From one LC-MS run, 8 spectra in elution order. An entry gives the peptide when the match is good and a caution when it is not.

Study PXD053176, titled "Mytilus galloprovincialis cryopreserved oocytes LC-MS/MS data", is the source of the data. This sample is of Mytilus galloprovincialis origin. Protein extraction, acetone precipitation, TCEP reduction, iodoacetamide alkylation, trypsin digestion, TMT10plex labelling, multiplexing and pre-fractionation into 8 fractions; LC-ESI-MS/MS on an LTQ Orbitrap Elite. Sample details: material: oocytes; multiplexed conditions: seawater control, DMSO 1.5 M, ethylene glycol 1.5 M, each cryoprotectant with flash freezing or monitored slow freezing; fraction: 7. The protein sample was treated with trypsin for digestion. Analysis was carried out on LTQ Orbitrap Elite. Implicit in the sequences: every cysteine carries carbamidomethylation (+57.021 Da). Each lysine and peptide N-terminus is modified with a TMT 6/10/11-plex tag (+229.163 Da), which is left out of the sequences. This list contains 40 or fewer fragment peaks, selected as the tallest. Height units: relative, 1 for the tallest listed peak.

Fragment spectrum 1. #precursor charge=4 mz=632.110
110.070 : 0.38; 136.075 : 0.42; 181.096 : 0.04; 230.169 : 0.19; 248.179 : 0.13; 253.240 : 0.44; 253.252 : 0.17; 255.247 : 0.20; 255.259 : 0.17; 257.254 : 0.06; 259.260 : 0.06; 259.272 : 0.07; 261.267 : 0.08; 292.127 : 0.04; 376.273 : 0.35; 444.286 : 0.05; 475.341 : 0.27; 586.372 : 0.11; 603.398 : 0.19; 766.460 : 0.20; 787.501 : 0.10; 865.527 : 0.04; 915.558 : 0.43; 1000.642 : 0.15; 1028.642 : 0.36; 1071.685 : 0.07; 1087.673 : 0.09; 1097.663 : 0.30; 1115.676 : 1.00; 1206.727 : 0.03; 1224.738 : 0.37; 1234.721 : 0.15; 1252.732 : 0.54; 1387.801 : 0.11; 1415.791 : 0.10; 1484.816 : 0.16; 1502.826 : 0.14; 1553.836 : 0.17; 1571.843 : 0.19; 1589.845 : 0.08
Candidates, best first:
- KAEQISHYSSAVYQVK (confidence 99%)
Elemental formula: C106[13C]12H188N25[15N]3O32 | Cleavage: one end was not made by the enzyme | Stretches of unproven order: K1-E3
Peak annotations:
1115.676,b6
1252.732,b7
915.558,b4
136.075,Y immonium
110.070,H immonium
1224.738,a7
1028.642,b5
376.273,y1
1097.663,b6-H2O
475.341,y2
766.460,y4
230.169,cleaved tag
1571.843,b10-H2O
603.398,y3
1484.816,b9-H2O
1000.642,a5
1234.721,b7-H2O
1502.826,b9
586.372,y3-NH3
1387.801,a8
1415.791,b8
787.501,b3
1087.673,a6
1589.845,b10
292.127,int YQ
865.527,y5

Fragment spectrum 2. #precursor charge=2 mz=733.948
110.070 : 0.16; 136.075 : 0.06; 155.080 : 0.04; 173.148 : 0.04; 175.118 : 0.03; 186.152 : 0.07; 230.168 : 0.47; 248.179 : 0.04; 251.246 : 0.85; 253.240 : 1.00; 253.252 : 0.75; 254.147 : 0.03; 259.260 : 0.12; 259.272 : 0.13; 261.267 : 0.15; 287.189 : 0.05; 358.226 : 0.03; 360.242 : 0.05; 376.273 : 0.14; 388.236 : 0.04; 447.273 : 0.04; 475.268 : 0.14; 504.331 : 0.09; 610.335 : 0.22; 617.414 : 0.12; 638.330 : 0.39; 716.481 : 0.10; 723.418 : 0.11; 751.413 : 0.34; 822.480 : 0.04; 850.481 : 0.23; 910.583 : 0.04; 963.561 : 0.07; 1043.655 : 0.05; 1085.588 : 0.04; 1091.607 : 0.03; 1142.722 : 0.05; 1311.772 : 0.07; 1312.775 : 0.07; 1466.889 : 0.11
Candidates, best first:
- GTSYIVLQK (confidence 75%)
Peak annotations:
230.168,cleaved tag
638.330,b4
751.413,b5
850.481,b6
610.335,a4
475.268,b3
376.273,y1
617.414,y3
723.418,a5
1466.889,parent
716.481,y4
504.331,y2
963.561,b7
136.075,Y immonium
287.189,b1
360.242,a2
447.273,a3
388.236,b2

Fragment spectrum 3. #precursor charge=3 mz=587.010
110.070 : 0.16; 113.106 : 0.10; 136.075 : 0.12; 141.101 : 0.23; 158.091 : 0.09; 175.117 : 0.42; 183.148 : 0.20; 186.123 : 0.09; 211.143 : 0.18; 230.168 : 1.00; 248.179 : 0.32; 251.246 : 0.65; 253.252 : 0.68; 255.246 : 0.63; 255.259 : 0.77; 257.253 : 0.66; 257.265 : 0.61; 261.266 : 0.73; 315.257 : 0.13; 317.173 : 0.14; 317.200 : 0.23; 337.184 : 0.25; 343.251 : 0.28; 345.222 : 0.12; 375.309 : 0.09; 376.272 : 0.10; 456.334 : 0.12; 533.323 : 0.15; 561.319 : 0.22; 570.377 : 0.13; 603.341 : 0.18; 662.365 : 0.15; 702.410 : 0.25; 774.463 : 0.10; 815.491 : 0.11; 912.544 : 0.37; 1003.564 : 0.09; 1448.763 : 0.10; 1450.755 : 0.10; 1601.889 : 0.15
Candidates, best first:
- LINWGDKEGLR (confidence 90%)
Elemental formula: C74[13C]8H133N19[15N]2O21 | Cleavage: one end was not made by the enzyme | Stretches of unproven order: G5-E8, G9-L10
Peak annotations:
230.168,cleaved tag
175.117,y1
343.251,b1
570.377,b3
315.257,a1
345.222,y3
456.334,b2
158.091,y1-NH3
1003.564,y7

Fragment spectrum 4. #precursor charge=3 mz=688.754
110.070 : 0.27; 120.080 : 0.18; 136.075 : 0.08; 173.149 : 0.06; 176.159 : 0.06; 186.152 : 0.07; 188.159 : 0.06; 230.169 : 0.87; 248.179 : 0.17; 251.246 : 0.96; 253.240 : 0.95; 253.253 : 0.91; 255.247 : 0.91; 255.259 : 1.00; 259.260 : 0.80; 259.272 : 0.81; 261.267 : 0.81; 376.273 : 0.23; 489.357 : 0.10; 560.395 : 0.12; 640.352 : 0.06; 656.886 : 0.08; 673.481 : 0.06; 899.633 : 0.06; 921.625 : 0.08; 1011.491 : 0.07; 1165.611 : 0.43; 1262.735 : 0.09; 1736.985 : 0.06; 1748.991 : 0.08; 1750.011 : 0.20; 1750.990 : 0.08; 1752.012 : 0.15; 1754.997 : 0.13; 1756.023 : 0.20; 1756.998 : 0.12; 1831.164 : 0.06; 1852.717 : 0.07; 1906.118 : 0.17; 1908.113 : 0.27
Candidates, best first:
- SQKPEDLILALK plus a sodium ion in place of a proton (+21.982 Da), site not determined (confidence 40%)
Peak annotations:
230.169,cleaved tag
1165.611,b6
376.273,y1
560.395,y3
489.357,y2
1262.735,y9
673.481,y4
899.633,y6

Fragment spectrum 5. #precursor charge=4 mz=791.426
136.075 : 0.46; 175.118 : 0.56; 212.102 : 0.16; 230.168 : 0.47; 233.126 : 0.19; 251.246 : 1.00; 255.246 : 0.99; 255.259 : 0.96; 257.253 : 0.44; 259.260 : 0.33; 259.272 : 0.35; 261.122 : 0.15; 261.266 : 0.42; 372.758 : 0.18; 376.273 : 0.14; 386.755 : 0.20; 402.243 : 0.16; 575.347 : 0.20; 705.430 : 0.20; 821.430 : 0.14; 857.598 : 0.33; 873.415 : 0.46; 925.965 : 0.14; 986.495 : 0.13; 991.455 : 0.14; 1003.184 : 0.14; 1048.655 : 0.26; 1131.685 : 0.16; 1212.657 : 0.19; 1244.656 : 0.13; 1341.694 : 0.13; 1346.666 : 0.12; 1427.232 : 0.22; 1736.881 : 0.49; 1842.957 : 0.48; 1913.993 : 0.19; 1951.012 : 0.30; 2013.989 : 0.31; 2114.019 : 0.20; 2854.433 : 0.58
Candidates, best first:
- KGQLYTYNPYIEIIIPNMENIR, carrying a sodium ion in place of a proton (+21.982 Da) at an undetermined site (confidence 40%)
Peak annotations:
175.118,y1
1736.881,y14
230.168,cleaved tag
136.075,Y immonium
873.415,y7
2013.989,y16
1951.012,b12
1048.655,b5
386.755,b3++
575.347,b6++
1212.657,y10
1131.685,b6-H2O
402.243,y3
925.965,y15++
986.495,y8
1346.666,y11-NH3

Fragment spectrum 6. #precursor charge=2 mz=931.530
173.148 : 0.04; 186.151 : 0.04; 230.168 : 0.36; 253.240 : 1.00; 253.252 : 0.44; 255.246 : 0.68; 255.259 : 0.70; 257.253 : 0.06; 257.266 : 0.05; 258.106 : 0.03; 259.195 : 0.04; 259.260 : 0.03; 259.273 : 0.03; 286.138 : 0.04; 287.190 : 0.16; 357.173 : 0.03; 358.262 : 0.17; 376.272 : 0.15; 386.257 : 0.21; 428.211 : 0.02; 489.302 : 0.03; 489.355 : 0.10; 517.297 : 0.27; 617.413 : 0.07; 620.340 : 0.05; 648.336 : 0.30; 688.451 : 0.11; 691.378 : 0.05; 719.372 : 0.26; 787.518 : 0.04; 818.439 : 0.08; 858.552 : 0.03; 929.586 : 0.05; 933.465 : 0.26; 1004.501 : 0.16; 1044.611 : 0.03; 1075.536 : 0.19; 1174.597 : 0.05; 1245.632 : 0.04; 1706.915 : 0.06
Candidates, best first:
- GVMMAVDAAVAQLK (confidence 75%)
Peak annotations:
230.168,cleaved tag
648.336,b4
517.297,b3
933.465,b7
719.372,b5
386.257,b2
1075.536,b9
358.262,a2
1004.501,b8
287.190,b1
376.272,y1
688.451,y4
489.355,y2
818.439,b6
617.413,y3
1174.597,b10
620.340,a4
929.586,y7
691.378,a5
259.195,a1
787.518,y5
286.138,int AVD
1245.632,b11
357.173,int AVDA
258.106,int DAA
489.302,a3
858.552,y6
1044.611,y8

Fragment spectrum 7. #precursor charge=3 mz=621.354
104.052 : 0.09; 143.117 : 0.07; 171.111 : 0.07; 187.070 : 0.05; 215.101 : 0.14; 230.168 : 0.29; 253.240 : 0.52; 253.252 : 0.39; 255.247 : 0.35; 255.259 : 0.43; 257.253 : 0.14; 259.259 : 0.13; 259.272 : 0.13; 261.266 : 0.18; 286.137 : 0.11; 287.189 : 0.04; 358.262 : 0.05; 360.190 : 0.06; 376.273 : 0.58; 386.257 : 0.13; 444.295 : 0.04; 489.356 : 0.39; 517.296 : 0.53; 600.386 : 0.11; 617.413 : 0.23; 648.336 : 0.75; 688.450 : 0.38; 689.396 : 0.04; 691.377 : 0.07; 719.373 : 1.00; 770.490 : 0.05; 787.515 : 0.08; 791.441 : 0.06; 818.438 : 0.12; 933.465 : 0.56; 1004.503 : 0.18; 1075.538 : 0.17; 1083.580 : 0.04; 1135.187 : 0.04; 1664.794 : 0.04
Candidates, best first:
- GVMMAVDAAVAQLK (confidence 75%)
Peak annotations:
719.373,b5
648.336,b4
376.273,y1
933.465,b7
517.296,b3
489.356,y2
688.450,y4
230.168,cleaved tag
617.413,y3
1004.503,b8
1075.538,b9
215.101,int VD
386.257,b2
818.438,b6
600.386,y3-NH3
286.137,int AVD
104.052,M immonium
787.515,y5
143.117,int AV-CO
691.377,a5
171.111,int AV
187.070,int DA
770.490,y5-NH3
358.262,a2
287.189,b1

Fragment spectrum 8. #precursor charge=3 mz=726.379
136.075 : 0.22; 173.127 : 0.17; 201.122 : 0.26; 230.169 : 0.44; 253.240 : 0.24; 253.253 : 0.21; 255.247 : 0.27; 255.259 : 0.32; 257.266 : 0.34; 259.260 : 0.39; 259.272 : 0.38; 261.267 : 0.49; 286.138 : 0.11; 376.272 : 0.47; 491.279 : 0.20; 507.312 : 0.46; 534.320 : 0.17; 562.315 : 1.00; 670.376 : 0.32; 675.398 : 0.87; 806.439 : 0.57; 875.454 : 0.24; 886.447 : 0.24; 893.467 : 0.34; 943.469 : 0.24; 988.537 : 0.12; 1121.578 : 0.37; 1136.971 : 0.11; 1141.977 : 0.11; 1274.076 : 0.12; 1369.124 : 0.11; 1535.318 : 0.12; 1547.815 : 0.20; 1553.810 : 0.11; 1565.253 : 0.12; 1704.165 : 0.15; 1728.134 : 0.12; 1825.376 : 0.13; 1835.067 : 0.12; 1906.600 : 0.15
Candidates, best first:
- FNALMSIDLGSEYMK (confidence 99%)
Elemental formula: C92[13C]8H159N19[15N]2O28S2 | Cleavage: one end was not made by the enzyme | Stretches of unproven order: F1-N2, I7-D8, S11-E12
Peak annotations:
562.315,b3
675.398,b4
806.439,b5
376.272,y1
507.312,y2
230.169,cleaved tag
1121.578,b8
893.467,b6
670.376,y3
201.122,int SI
943.469,y6
886.447,y5
875.454,b6-H2O
136.075,Y immonium
491.279,b2
173.127,int SI-CO
534.320,a3
988.537,b7-H2O
286.138,int DLG